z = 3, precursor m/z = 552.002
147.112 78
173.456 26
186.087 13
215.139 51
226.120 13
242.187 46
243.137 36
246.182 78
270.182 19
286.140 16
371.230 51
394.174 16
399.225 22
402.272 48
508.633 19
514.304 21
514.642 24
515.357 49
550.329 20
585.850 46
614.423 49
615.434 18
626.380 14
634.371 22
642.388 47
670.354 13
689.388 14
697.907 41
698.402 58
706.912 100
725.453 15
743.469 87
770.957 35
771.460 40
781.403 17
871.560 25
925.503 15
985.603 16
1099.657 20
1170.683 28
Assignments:
m/z 147.112: y1
m/z 186.087: AN internal
m/z 215.139: EI-CO internal
m/z 242.187: b2
m/z 243.137: EI internal
m/z 246.182: y2
m/z 270.182: VLG internal
m/z 371.230: b3
m/z 399.225: EVLG internal
m/z 402.272: y4
m/z 514.304: y14(3+)
m/z 514.642: y14(3+) iso1
m/z 515.357: y5
m/z 550.329: y10(2+)
m/z 585.850: y11(2+)
m/z 614.423: y6
m/z 642.388: y12(2+)
m/z 697.907: y13-H2O(2+)
m/z 698.402: y13-NH3(2+)
m/z 706.912: y13(2+)
m/z 725.453: y7-H2O
m/z 743.469: y7
m/z 770.957: y14(2+)
m/z 771.460: y14(2+) iso1
m/z 871.560: y8
m/z 985.603: y9
m/z 1099.657: y10
m/z 1170.683: y11
Call: LKEIANNKEVLGVVK (0.99)
Molecular formula: C74H132N20O22
Calculated mass: 1652.9825 Da
Explained intensity: 85%
Backbone bonds with an ion: 13 of 14
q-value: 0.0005
Protein's organism: Fusobacterium nucleatum
Residues the ladder does not order: G12-V13

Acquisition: Organism(s): Fusobacterium nucleatum subsp. nucleatum ATCC 23726. Sample details: strain: ATCC 23726. Digested with trypsin. Acquisition: HCD on Orbitrap Fusion.